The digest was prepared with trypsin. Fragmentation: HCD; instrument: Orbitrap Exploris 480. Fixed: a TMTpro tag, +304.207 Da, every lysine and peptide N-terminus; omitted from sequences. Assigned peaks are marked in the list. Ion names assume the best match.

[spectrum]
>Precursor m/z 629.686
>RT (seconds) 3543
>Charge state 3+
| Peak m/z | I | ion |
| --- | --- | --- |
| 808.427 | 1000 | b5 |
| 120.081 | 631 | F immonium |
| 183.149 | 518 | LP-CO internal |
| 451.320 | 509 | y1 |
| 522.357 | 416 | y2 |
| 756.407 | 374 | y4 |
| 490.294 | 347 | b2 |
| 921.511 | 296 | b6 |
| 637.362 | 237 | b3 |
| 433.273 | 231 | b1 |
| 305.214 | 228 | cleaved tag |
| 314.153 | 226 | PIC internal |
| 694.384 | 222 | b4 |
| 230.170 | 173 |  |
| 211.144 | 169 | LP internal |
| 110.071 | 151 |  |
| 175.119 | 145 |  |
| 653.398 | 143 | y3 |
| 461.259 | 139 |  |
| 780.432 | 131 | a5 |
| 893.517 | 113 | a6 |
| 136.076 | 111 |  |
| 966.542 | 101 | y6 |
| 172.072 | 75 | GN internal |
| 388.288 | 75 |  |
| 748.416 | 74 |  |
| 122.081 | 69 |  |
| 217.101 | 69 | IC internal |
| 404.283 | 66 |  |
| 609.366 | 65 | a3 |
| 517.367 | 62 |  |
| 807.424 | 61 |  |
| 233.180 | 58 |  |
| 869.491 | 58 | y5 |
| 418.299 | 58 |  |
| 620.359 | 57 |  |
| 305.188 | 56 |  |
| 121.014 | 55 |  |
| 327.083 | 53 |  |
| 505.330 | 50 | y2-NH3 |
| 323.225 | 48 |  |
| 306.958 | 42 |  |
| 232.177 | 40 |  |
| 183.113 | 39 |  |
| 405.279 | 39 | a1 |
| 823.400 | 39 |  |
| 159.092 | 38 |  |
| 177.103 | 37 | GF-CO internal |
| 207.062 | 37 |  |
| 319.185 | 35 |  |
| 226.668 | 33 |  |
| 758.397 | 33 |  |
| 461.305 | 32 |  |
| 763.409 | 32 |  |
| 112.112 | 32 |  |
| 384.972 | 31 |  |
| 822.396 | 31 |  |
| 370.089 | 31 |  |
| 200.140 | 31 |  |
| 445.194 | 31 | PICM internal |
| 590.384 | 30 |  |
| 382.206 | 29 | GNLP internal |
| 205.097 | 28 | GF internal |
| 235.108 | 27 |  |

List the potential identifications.
QGFGNLPICMAK
Certainty: 99%

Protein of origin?
C-1-tetrahydrofolate synthase, cytoplasmic (MTHFD1, P11586), residues 855 to 866 (shared; other genes: 1).

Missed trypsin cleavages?
Missed sites: 0.